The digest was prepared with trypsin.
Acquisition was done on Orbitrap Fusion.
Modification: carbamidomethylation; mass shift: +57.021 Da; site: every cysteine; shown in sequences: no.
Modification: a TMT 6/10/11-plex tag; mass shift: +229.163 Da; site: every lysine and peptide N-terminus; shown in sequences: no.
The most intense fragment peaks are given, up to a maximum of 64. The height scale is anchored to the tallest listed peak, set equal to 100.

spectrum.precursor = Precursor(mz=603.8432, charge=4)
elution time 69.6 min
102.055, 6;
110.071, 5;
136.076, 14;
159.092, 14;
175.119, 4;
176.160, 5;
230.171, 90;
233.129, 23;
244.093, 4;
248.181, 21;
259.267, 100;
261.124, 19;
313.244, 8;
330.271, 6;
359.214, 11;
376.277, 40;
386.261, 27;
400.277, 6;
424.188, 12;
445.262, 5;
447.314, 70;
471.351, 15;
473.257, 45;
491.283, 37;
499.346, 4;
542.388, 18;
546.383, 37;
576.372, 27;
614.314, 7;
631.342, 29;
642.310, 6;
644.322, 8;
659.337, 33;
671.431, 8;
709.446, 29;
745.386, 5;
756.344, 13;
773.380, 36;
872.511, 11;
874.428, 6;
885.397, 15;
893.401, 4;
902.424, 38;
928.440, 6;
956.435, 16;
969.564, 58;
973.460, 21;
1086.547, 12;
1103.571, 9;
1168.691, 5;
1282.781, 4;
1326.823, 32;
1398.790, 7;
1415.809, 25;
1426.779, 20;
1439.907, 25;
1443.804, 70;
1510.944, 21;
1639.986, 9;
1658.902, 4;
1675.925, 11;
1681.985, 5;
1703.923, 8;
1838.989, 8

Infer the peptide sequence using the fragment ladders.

The neutral mass of the precursor (m/z 603.8432, 4+) is 2411.344 Da.

The y ladder begins at 19.018 (water plus a proton) and is read from the C-terminus:
y1 376.277: +357.259 = K(+229.16)
y2 447.314: +71.037 = A
y3 546.383: +99.069 = V
y4 709.446: +163.063 = Y
y5 872.511: +163.065 = Y
y6 969.564: +97.053 = P
y7 1326.823: +357.259 = K(+229.16)
y8 1439.907: +113.084 = L/I
y9 1510.944: +71.037 = A
y10 1639.986: +129.042 = E
Final y -> MH+: 772.36 = a gap that this step does not resolve

The b-ion series, read from the N-terminus, with a start of 1.007 (one proton):
b1 359.214: +358.207 = E with the terminal +229.16
b2 473.257: +114.043 = N
b3 659.337: +186.080 = W
b4 773.380: +114.043 = N
b5 902.424: +129.044 = E
b6 973.460: +71.036 = A
b7 1086.547: +113.087 = L/I
b8 1443.804: +357.257 = K(+229.16)
b10 1703.923: +260.119 = a gap that fits L/I + M(+15.99), or P + Y (order open)

The match is ENWNEALKPYYVAK (calculated mass 2411.346 Da). The steps do not tell L from I, so the letters chosen there are not shown by the ladders.

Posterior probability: 0.99
Interpreted peaks: 230.171 tag ion, 1443.804 b8, 447.314 y2, 969.564 y6, 473.257 b2, 376.277 y1, 902.424 b5, 546.383 y3, 773.380 b4, 659.337 b3, 1326.823 y7, 631.342 a3, 709.446 y4, 1415.809 a8, 1439.907 y8, 233.129 int PY-CO, 1510.944 y9, 973.460 b6, 1426.779 b8-NH3, 261.124 int PY, 542.388 int ALK, 956.435 b6-NH3, 885.397 b5-NH3, 471.351 int LK, 136.076 imm. Y, 159.092 imm. W, 1086.547 b7, 424.188 int PYY, 359.214 b1, 872.511 y5, 1675.925 a10, 1639.986 y10, 671.431 int EALK, 1703.923 b10, 874.428 a5, 102.055 imm. E, 642.310 b3-NH3, 745.386 a4, 445.262 a2, 244.093 int NE